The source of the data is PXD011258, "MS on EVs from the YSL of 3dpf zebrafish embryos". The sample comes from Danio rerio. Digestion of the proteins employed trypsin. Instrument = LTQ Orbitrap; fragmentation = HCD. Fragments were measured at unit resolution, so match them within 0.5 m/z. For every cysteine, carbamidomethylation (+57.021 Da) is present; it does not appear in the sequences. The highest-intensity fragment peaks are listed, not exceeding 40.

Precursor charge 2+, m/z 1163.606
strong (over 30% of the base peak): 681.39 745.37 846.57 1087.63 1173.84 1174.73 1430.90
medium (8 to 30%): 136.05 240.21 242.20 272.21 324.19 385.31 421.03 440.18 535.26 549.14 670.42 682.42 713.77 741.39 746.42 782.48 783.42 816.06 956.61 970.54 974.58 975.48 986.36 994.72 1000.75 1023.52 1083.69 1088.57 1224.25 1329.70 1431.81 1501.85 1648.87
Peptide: GSLQYEFATEILQTPIQLM(+15.99)K [toss-up, 50%]; or GSLQYEFATEILQTPLQLM(+15.99)K [toss-up, 50%]
Measured neutral mass: 2325.197 Da
Labelled peaks, taking the likeliest candidate: 136.05 [imm(Y)]; 240.21 [b3-H2O]; 535.26 [y4]; 549.14 [b5]; 745.37 [y6]; 746.42 [y6 isotope]; 816.06 [y14-H2O++]; 846.57 [y7]; 956.61 [y8-H2O]; 974.58 [y8]; 1087.63 [y9]; 1088.57 [y9 isotope]; 1329.70 [y11]; 1430.90 [y12]; 1431.81 [y12 isotope]; 1501.85 [y13]; 1648.87 [y14]